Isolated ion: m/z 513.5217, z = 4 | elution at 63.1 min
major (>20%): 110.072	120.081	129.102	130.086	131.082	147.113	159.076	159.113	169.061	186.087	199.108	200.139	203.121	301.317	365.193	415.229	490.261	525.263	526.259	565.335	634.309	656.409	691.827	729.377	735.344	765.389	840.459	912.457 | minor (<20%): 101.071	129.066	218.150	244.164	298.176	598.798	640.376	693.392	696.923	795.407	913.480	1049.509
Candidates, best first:
1. APIQWEERNVTAIQGPGGK (60%)
Identified fragments: imm. Q (101.071), y1-H2O+ (129.102), y1-NH3+ (130.086), y3++ (131.082), y1+ (147.113), y5+ (415.229), y6-NH3+ (526.259)

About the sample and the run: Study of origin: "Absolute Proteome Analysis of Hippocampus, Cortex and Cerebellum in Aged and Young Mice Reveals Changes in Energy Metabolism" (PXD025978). organism=Mus musculus. Sample details: strain: C57BL/10J; extract: SDS lysate, MED FASP LysC and trypsin digest. Enzyme used for proteolysis: trypsin. Acquisition details: instrument Q Exactive HF, fragmentation HCD.